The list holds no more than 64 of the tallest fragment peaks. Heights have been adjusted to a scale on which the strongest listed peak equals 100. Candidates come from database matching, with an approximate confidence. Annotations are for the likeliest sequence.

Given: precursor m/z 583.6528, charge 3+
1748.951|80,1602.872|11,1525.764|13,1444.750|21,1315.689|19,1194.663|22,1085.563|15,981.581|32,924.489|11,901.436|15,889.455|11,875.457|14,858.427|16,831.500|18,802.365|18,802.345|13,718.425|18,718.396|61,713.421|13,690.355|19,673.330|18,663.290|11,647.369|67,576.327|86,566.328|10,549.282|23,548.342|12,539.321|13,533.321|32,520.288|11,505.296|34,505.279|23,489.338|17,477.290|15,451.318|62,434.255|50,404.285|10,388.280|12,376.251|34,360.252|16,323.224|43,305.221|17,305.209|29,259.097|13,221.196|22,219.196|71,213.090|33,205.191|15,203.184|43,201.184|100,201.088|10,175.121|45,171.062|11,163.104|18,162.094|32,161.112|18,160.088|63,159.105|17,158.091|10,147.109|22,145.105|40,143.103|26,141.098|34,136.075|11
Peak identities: 576.327 [b3], 1748.951 [prec], 647.369 [b4], 718.396 [b5], 434.255 [b1], 175.121 [y1], 505.296 [b2], 690.355 [y5], 1315.689 [y12], 802.365 [y6-NH3], 673.330 [y5-NH3], 831.500 [b6], 477.290 [a2], 1085.563 [y9-NH3], 901.436 [y7-NH3], 548.342 [a3], 158.091 [y1-NH3]
Leading candidate: [+304.2054]-EAAAALVEEETRR, 0.99
Chemical formula: C66[13C]7H125N22[15N]O26 | Monoisotopic mass: 1747.9371 Da | Share of listed intensity explained: 33% | Source protein: Pre-mRNA-splicing factor SPF27 (Bcas2, Q9D287) | Position in protein: 30-42 | Measured neutral mass: 1747.937 Da

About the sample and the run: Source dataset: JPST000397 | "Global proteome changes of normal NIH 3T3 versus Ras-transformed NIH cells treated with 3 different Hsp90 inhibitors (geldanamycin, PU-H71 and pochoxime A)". This one is from Mus musculus. Protease for the digest: trypsin. Instrument for these spectra: TripleTOF 5600.